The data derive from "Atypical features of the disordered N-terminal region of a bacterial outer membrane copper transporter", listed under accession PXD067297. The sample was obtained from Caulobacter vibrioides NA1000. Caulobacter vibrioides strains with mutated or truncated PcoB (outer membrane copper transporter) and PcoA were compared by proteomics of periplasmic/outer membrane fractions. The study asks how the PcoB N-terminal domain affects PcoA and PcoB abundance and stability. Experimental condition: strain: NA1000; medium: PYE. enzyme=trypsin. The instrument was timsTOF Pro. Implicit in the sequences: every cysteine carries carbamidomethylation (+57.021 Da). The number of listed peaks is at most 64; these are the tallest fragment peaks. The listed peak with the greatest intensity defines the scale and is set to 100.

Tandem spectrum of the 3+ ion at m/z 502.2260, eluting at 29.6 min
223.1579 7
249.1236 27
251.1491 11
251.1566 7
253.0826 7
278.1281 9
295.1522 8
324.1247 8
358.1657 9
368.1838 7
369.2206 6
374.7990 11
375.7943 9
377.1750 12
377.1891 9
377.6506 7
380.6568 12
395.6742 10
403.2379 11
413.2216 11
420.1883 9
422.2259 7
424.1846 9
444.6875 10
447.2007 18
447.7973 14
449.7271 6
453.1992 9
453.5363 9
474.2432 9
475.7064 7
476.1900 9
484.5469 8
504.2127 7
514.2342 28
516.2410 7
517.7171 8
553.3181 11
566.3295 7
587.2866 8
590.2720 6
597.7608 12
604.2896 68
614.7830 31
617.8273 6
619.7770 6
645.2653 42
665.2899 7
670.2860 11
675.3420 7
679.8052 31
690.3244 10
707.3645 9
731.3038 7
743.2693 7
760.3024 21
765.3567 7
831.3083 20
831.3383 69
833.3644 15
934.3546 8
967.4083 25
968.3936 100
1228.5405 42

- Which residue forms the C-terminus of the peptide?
  Arginine, i.e. R.

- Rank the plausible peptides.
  {"FEFLHADMHSDR": "confident, 99%"}

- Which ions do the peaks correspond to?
  y(3) +SDR (377.1750), y(4) +H (514.2342), y(5) +M (645.2653), y(6) +D (760.3024), y(6)^2+ (380.6568), y(7) +A (831.3383), y(8) +H (968.3936), y(10) +FL (1228.5405), y(10)^2+ (614.7830), y(11)^3+ +E (453.1992), b(3) +FEF (424.1846), y(6)-NH3 (743.2693), y(8)-NH3^2+ (476.1900), y(11)-H2O^2+ (670.2860), a(2) (249.1236), internal LH (251.1491), y(11)^3+ 13C (453.5363)